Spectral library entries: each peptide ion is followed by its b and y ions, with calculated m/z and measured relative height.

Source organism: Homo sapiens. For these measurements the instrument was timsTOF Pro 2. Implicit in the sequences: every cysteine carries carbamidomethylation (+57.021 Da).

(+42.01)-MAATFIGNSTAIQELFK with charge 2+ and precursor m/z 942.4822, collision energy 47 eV
[294.181, 31] "y2"
[316.133, 38] "b3"
[407.265, 39] "y3"
[417.180, 56] "b4"
[536.308, 40] "y4"
[564.249, 37] "b5"
[664.366, 100] "y5"
[734.354, 43] "b7"
[848.488, 20] "y7"
[949.535, 32] "y8"
[1036.567, 42] "y9"
[1207.632, 20] "y11"
[1320.716, 26] "y12"

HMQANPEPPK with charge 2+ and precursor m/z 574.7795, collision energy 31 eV
[244.166, 31] "y2"
[341.218, 60] "y3"
[397.165, 44] "b3"
[468.202, 31] "b4"
[567.314, 36] "y5"
[582.245, 77] "b5"
[679.298, 33] "b6"
[808.341, 100] "b7"
[880.452, 18] "y8"
[905.393, 31] "b8"
[1011.493, 28] "y9"

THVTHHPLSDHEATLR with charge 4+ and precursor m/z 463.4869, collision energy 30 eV
[239.114, 46] "b2"
[288.203, 32] "y2"
[295.169, 24] "y5²⁺"
[338.182, 87] "b3"
[363.698, 31] "y6²⁺"
[389.251, 28] "y3"
[421.212, 43] "y7²⁺"
[439.230, 40] "b4"
[460.288, 89] "y4"
[464.728, 47] "y8²⁺"
[521.270, 87] "y9²⁺"
[563.275, 23] "b10²⁺"
[569.796, 26] "y10²⁺"
[576.289, 16] "b5"
[589.330, 50] "y5"
[638.326, 25] "y11²⁺"
[713.348, 21] "b6"
[726.389, 81] "y6"
[841.416, 39] "y7"
[928.448, 100] "y8"
[1041.532, 31] "y9"
[1138.585, 32] "y10"

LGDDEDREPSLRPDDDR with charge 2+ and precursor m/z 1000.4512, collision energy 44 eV
[286.140, 24] "b3"
[405.173, 94] "y3"
[617.253, 100] "y5"
[1070.522, 95] "y9"
[1383.650, 89] "b12"